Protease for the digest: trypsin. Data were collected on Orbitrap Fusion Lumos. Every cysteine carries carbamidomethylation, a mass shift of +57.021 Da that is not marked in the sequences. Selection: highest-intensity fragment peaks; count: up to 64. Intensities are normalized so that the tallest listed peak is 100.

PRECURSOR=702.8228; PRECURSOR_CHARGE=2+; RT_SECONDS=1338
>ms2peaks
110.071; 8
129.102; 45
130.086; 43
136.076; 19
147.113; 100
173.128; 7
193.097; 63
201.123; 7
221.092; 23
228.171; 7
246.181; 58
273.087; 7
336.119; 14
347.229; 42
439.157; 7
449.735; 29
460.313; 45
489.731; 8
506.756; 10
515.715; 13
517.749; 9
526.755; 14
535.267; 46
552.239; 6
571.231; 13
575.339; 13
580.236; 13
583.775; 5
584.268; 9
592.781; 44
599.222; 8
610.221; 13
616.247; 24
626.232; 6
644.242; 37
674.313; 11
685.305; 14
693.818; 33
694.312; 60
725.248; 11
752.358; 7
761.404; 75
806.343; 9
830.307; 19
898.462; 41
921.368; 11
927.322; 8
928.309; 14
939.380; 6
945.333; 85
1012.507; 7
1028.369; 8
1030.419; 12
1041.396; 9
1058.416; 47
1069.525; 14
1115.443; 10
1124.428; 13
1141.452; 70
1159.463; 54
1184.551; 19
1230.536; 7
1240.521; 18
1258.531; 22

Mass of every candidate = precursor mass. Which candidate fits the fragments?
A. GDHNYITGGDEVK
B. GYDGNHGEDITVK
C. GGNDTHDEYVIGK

B fits best.

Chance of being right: 0.99
Peak assignments: 147.113 y(1), 246.181 y(2), 347.229 y(3), 460.313 y(4), 575.339 y(5), 761.404 y(7), 898.462 y(8), 449.735 y(8)^2+, 1012.507 y(9), 506.756 y(9)^2+, 1069.525 y(10), 535.267 y(10)^2+, 1184.551 y(11), 592.781 y(11)^2+, 674.313 y(12)^2+, 221.092 b(2), 336.119 b(3), 644.242 b(6), 830.307 b(8), 945.333 b(9), 1058.416 b(10), 1159.463 b(11), 580.236 b(11)^2+, 1258.531 b(12), 129.102 y(1)-H2O, 130.086 y(1)-NH3, 228.171 y(2)-H2O, 526.755 y(10)-NH3^2+, 583.775 y(11)-H2O^2+, 584.268 y(11)-NH3^2+, 626.232 b(6)-H2O, 927.322 b(9)-H2O, 928.309 b(9)-NH3, 1041.396 b(10)-NH3, 1141.452 b(11)-H2O, 571.231 b(11)-H2O^2+, 1240.521 b(12)-H2O, 193.097 a(2), 616.247 a(6), 1030.419 a(10), 1230.536 a(12), 693.818 parent-H2O^2+, 694.312 parent-NH3^2+, 173.128 int TV-CO, 201.123 int TV, 439.157 int HGED, 110.071 immonium H, 136.076 immonium Y